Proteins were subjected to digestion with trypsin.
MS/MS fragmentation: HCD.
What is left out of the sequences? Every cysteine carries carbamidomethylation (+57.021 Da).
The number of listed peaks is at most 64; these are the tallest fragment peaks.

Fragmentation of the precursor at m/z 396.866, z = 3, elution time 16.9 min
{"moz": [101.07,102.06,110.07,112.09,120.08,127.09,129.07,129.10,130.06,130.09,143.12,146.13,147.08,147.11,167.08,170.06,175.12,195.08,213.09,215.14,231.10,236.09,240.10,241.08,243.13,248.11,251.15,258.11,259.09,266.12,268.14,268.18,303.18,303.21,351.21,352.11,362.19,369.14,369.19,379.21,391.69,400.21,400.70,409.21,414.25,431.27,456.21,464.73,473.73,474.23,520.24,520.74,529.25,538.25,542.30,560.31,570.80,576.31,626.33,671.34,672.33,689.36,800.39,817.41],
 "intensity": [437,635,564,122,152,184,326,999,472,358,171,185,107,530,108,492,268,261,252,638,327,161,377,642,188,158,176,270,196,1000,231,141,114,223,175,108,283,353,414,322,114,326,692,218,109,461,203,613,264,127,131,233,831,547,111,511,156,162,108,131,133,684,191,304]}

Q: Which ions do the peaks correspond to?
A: 129.10 [y1-H2O], 529.25 [y8-H2O^2+], 400.70 [y6-NH3^2+], 689.36 [y5], 215.14 [a2], 102.06 [imm. E], 464.73 [y7-H2O^2+], 538.25 [y8^2+], 147.11 [y1], 560.31 [y4], 431.27 [y3], 101.07 [imm. Q], 130.09 [y1-NH3], 400.21 [y6-H2O^2+], 817.41 [y6], 473.73 [y7^2+], 303.21 [y2], 409.21 [y6^2+], 800.39 [y6-NH3], 243.13 [b2], 672.33 [y5-NH3], 671.34 [y5-H2O], 112.09 [imm. R-NH3], 542.30 [y4-H2O]

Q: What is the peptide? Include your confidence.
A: IEEQEEQRK
Confidence: very strong, 99%

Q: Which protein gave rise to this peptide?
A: Eukaryotic translation initiation factor 4 gamma 3 (EIF4G3, O43432), residues 1005 to 1013.

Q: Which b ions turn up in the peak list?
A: b2.